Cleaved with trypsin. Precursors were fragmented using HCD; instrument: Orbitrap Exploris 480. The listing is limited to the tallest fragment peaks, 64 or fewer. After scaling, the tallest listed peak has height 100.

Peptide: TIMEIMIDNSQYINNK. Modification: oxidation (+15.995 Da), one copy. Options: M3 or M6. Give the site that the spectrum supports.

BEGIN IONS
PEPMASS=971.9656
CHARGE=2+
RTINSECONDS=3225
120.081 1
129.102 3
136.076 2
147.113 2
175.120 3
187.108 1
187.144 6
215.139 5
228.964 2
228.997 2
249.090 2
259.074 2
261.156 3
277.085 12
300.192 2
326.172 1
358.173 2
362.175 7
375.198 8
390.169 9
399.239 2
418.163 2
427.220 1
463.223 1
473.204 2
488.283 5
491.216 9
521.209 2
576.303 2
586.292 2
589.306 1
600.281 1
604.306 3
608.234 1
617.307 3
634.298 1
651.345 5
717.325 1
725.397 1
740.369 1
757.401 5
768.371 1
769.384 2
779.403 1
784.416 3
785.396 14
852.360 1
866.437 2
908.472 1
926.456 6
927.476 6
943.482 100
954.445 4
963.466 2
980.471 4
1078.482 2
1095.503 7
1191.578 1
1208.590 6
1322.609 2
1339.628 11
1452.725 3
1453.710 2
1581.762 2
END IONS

When tested against b3 at 362.175, b4 at 491.216 and y11 at 1339.628, the placement at M3 holds and the placement at M6 does not. The site is M3, that is, TIM(ox)EIMIDNSQYINNK.

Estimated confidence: confident
Peak assignments:
  147.113 y1
  261.156 y2
  375.198 y3
  488.283 y4
  651.345 y5
  779.403 y6
  866.437 y7
  980.471 y8
  1095.503 y9
  1208.590 y10
  1339.628 y11
  1452.725 y12
  1581.762 y13
  215.139 b2
  362.175 b3
  491.216 b4
  604.306 b5
  129.102 y1-H2O
  358.173 y3-NH3
  1078.482 y9-NH3
  1191.578 y10-NH3
  1322.609 y11-NH3
  427.220 b4-CH4SO
  473.204 b4-H2O
  586.292 b5-H2O
  717.325 b6-H2O
  187.144 a2
  463.223 a4
  576.303 a5
  390.169 internal-IM(ox)E
  521.209 internal-M(ox)EIM
  136.076 Y immonium